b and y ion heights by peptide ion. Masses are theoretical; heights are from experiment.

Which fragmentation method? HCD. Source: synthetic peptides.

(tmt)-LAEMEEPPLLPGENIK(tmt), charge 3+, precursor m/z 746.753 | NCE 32
343.254,0.07 [b1] 376.276,0.43 [y1]
414.291,0.02 [b2] 443.763,0.56 [y6(2+)]
489.360,0.09 [y2] 500.305,0.11 [y7(2+)]
543.334,0.05 [b3] 603.403,0.10 [y3]
653.900,0.23 [y10(2+)] 674.374,0.11 [b4]
732.445,0.08 [y4] 789.467,0.14 [y5]
803.417,0.22 [b5] 886.520,1.00 [y6]
932.460,0.98 [b6] 999.604,0.05 [y7]
1029.512,0.07 [b7] 1239.649,0.18 [b9]
1352.733,0.12 [b10]

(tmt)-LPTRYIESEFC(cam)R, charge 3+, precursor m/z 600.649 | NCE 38
175.119,0.71 [y1] 335.150,0.11 [y2]
343.254,0.93 [b1] 349.232,0.46 [b4(2+)]
430.763,0.08 [b5(2+)] 482.218,0.43 [y3]
487.305,0.09 [b6(2+)] 541.355,0.14 [b3]
551.827,0.34 [b7(2+)] 595.343,0.26 [b8(2+)]
611.261,0.14 [y4] 630.296,0.05 [y9(2+)]
659.864,1.00 [b9(2+)] 680.819,0.02 [y10(2+)]
698.293,0.63 [y5] 729.346,0.74 [y11(2+)]
733.398,0.33 [b10(2+)] 813.413,0.17 [b11(2+)]
827.335,0.60 [y6] 940.419,0.21 [y7]
1103.483,0.22 [y8] 1318.720,0.04 [b9]

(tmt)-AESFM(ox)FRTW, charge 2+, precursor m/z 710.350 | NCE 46
205.097,0.21 [y1] 301.207,0.44 [b1]
305.161,0.03 [y4(2+)] 306.145,0.22 [y2]
430.250,0.70 [b2] 462.246,0.08 [y3]
517.282,1.00 [b3] 608.305,0.05 [b8(2+)]
609.314,0.15 [y4] 664.350,0.81 [b4]
811.386,0.05 [b5]

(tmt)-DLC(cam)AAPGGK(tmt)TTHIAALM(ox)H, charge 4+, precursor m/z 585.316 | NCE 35
156.077,1.00 [y1] 303.112,0.11 [y2]
345.197,0.15 [b1] 404.710,0.04 [y7(2+)]
416.196,0.05 [y3] 458.281,0.25 [b2]
487.233,0.06 [y4] 505.758,0.08 [y9(2+)]
526.959,0.15 [y13(3+)] 550.638,0.08 [y14(3+)]
556.636,0.22 [b12(3+)] 558.270,0.10 [y5]
594.331,0.10 [b13(3+)] 618.010,0.15 [b14(3+)]
618.312,0.55 [b3] 641.689,0.15 [b15(3+)]
664.873,0.05 [b9(2+)] 671.354,0.07 [y6]
679.384,0.03 [b16(3+)] 689.349,0.69 [b4]
712.898,0.09 [y11(2+)] 715.397,0.08 [b10(2+)]
728.395,0.02 [b17(3+)] 741.408,0.05 [y12(2+)]
760.386,0.34 [b5] 765.921,0.16 [b11(2+)]
789.935,0.21 [y13(2+)] 808.413,0.03 [y7]
834.451,0.06 [b12(2+)]

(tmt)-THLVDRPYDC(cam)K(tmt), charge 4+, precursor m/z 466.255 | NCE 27
234.642,0.70 [b2(2+)] 268.657,0.07 [y2(2+)]
291.184,0.62 [b3(2+)] 317.857,0.02 [b6(3+)]
326.170,0.02 [y3(2+)] 331.218,0.10 [b1]
340.718,0.11 [b4(2+)] 376.276,0.12 [y1]
398.232,0.04 [b5(2+)] 404.563,0.03 [b8(3+)]
427.887,0.02 [y8(3+)] 442.905,0.29 [b9(3+)]
456.228,0.03 [y5(2+)] 465.582,0.09 [y9(3+)]
468.277,0.89 [b2] 476.282,0.02 [b6(2+)]
496.249,0.01 [b10(3+)] 511.268,0.02 [y10(3+)]
534.279,0.10 [y6(2+)] 536.306,0.13 [y2]
581.361,0.05 [b3] 591.792,0.59 [y7(2+)]
641.327,1.00 [y8(2+)] 651.333,0.02 [y3]
663.854,0.03 [b9(2+)] 697.869,0.23 [y9(2+)]
911.449,0.02 [y5]

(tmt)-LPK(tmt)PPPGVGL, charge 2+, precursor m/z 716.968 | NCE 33
189.123,0.02 [y2] 288.192,0.01 [y3]
343.254,0.86 [b1] 440.307,0.02 [b2]
442.266,0.09 [y5] 496.339,0.03 [b5(2+)]
539.319,0.26 [y6] 545.845,0.05 [y9(2+)]
573.376,0.31 [b7(2+)] 622.910,0.60 [b8(2+)]
636.372,1.00 [y7] 651.421,0.24 [b9(2+)]
797.565,0.40 [b3] 894.618,0.02 [b4]
993.629,0.02 [y8] 1090.682,0.34 [y9]
1145.745,0.01 [b7]

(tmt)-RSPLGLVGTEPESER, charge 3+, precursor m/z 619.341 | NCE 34
175.119,0.35 [y1] 193.639,0.05 [b1(2+)]
237.155,0.08 [b2(2+)] 285.682,0.01 [b3(2+)]
304.162,0.04 [y2] 309.148,0.20 [y5(2+)]
342.224,0.06 [b4(2+)] 370.734,0.29 [b5(2+)]
386.271,0.04 [b1] 391.194,0.27 [y3]
427.276,0.65 [b6(2+)] 473.303,0.02 [b2]
476.811,0.50 [b7(2+)] 502.238,0.03 [y9(2+)]
505.321,0.28 [b8(2+)] 520.236,0.07 [y4]
555.845,0.22 [b9(2+)] 617.289,1.00 [y5]
620.367,0.78 [b10(2+)] 668.893,0.03 [b11(2+)]
683.440,0.02 [b4] 733.414,0.16 [b12(2+)]
740.462,0.12 [b5] 746.332,0.12 [y6]
776.930,0.04 [b13(2+)] 841.452,0.07 [b14(2+)]
847.379,0.10 [y7] 853.546,0.17 [b6]
904.401,0.50 [y8] 952.614,0.03 [b7]
1003.469,0.12 [y9] 1009.636,0.02 [b8]
1116.553,0.01 [y10] 1173.575,0.03 [y11]
1239.726,0.02 [b10] 1383.711,0.01 [y13]

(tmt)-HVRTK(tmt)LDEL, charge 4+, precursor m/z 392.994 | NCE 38
132.102,0.12 [y1] 184.118,0.02 [b1(2+)]
311.703,0.02 [b3(2+)] 360.906,0.12 [b5(3+)]
367.229,0.08 [b1] 398.601,0.06 [b6(3+)]
436.943,1.00 [b7(3+)] 466.298,0.02 [b2]
474.284,0.02 [y6(2+)] 479.957,0.04 [b8(3+)]
540.856,0.03 [b5(2+)]

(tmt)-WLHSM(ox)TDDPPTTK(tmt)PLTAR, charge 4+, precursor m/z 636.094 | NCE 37
175.119,0.05 [y1] 333.700,0.09 [b3(2+)]
377.216,0.10 [b4(2+)] 405.254,0.01 [y9(3+)]
416.250,0.07 [b1] 437.605,0.07 [y10(3+)]
450.734,0.03 [b5(2+)] 457.803,0.01 [y6(2+)]
501.257,0.02 [b6(2+)] 508.327,0.02 [y7(2+)]
529.334,0.17 [b2] 557.341,0.07 [y5]
558.771,0.04 [b7(2+)] 558.851,0.03 [y8(2+)]
607.377,0.29 [y9(2+)] 616.284,0.15 [b8(2+)]
655.903,1.00 [y10(2+)] 666.393,0.11 [b3]
713.417,0.03 [y11(2+)] 753.424,0.03 [b4]
770.930,0.03 [y12(2+)] 821.454,0.04 [y13(2+)]

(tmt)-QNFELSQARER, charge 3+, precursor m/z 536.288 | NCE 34
120.081,0.32 [immonium F] 175.119,0.58 [y1]
230.635,0.01 [y3(2+)] 266.154,0.06 [y4(2+)]
304.162,0.08 [y2] 330.183,0.05 [y5(2+)]
358.229,0.14 [b1] 373.699,0.12 [y6(2+)]
430.241,1.00 [y7(2+)] 460.263,0.02 [y3]
472.272,0.46 [b2] 494.762,0.04 [y8(2+)]
531.300,0.15 [y4] 568.296,0.05 [y9(2+)]
619.340,0.26 [b3] 625.318,0.18 [y10(2+)]
652.351,0.09 [b9(2+)] 659.358,0.03 [y5]
716.873,0.28 [b10(2+)] 746.390,0.07 [y6]
748.383,0.51 [b4] 859.474,0.02 [y7]
861.467,0.08 [b5] 948.499,0.03 [b6]

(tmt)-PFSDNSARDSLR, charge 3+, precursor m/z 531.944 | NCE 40
175.119,1.00 [y1] 288.203,0.08 [y2]
323.685,0.02 [y5(2+)] 327.223,0.03 [b1]
359.204,0.08 [y6(2+)] 375.235,0.65 [y3]
402.720,0.05 [y7(2+)] 459.741,0.78 [y8(2+)]
474.291,0.28 [b2] 490.262,0.32 [y4]
517.255,0.03 [y9(2+)] 552.785,0.04 [b8(2+)]
560.771,0.05 [y10(2+)] 561.323,0.17 [b3]
610.299,0.19 [b9(2+)] 634.305,0.07 [y11(2+)]
653.815,0.14 [b10(2+)] 676.350,0.67 [b4]
710.357,0.18 [b11(2+)] 790.393,0.17 [b5]
877.425,0.08 [b6] 948.462,0.04 [b7]
1033.502,0.01 [y9] 1120.534,0.02 [y10]
1219.590,0.02 [b9] 1267.603,0.01 [y11]

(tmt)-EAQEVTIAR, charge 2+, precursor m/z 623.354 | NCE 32
175.119,0.48 [y1] 246.156,0.04 [y2]
359.213,0.26 [b1] 430.250,0.12 [b2]
460.288,0.06 [y4] 558.308,0.16 [b3]
559.356,0.24 [y5] 687.351,0.55 [b4]
786.419,0.34 [b5] 816.457,0.14 [y7]
887.495,1.00 [y8] 1000.551,0.18 [b7]
1071.588,0.29 [b8]

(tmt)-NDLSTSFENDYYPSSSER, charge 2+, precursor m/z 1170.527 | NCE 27
175.119,0.32 [y1] 304.162,0.03 [y2]
344.213,0.18 [b1] 391.194,0.06 [y3]
459.240,1.00 [b2] 478.226,0.04 [y4]
565.258,0.04 [y5] 572.324,0.33 [b3]
659.356,0.22 [b4] 662.310,0.81 [y6]
760.404,0.15 [b5] 825.374,0.25 [y7]
847.436,0.14 [b6] 988.437,0.96 [y8]
994.504,0.10 [b7] 1103.464,0.07 [y9]
1123.547,0.17 [b8] 1217.507,0.14 [y10]
1237.590,0.04 [b9] 1346.550,0.05 [y11]
1352.617,0.44 [b10] 1493.618,0.04 [y12]
1515.680,0.07 [b11] 1580.650,0.06 [y13]
1678.743,0.12 [b12] 1681.698,0.02 [y14]
1768.730,0.03 [y15] 1881.814,0.06 [y16]